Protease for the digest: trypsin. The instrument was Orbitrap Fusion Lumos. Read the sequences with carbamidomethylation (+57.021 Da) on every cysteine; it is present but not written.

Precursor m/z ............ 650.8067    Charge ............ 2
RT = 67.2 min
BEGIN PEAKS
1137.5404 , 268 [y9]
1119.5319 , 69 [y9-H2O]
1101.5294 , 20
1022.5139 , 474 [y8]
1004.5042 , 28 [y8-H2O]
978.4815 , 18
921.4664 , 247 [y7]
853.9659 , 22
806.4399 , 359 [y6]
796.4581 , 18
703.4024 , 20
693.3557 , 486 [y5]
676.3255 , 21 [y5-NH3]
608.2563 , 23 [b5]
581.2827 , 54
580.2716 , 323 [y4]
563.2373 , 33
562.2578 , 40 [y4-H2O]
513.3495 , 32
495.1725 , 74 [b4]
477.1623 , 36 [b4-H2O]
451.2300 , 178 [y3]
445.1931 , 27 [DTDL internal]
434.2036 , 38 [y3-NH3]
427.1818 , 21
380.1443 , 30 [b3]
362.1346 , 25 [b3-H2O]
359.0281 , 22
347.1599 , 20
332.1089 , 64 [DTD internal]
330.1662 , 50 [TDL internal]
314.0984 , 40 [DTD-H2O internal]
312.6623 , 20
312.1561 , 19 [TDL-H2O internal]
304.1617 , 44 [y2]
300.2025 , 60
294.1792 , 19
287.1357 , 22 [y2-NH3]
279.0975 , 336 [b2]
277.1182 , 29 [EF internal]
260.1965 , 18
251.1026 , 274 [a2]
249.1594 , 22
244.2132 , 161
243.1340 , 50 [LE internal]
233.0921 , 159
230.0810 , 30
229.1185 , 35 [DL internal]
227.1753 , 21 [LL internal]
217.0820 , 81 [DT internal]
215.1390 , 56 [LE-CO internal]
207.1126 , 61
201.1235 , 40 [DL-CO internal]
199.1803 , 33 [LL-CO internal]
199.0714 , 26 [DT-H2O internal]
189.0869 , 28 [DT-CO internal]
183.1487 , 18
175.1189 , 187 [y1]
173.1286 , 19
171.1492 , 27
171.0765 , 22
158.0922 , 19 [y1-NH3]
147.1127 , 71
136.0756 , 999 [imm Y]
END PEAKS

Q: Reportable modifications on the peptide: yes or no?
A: The answer is no.

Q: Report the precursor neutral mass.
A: 1299.599 Da, which is the difference m/z − 1.00728 multiplied by 2.

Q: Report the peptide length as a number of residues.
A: 10 residues long.

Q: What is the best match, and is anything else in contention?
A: YDTDLLEFER - 0.99

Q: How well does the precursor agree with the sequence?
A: Compared with the calculated m/z (650.8064), the error amounts to +0.4 ppm.

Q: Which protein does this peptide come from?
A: START domain-containing protein (EHI_080260, C4M8Y1), residues 88 to 97.